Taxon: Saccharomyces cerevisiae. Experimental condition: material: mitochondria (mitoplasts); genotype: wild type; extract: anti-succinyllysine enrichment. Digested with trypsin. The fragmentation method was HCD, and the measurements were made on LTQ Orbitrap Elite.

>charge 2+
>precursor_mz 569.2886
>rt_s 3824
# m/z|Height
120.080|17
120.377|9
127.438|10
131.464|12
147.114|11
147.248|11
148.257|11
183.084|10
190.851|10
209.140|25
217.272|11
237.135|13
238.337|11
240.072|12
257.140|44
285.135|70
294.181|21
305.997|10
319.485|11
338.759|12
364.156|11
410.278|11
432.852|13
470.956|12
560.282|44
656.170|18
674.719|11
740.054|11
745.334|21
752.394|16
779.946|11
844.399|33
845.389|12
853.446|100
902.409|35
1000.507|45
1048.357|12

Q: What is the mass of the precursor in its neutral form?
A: It comes to 1136.563 Da, via (m/z − 1.00728) × 2.

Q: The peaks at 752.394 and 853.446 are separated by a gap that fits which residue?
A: The step is 101.052; threonine (T) has residue mass 101.048 and matches it.

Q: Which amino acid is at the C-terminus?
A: Lysine, i.e. K.

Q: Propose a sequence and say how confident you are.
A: {"HFTGSTNVFK": "99%"}

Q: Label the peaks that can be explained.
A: immonium F at 120.080 | y1 at 147.114 | a2 at 257.140 | b2 at 285.135 | y2 at 294.181 | b7-H2O(2+) at 364.156 | precursor-H2O(2+) at 560.282 | b7 at 745.334 | y7 at 752.394 | b8 at 844.399 | y8 at 853.446 | y9 at 1000.507

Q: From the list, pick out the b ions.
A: b2, b7 and b8.

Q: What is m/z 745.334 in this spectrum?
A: m/z 745.334, ion b7, the first 7 residues (HFTGSTN), charge 1+.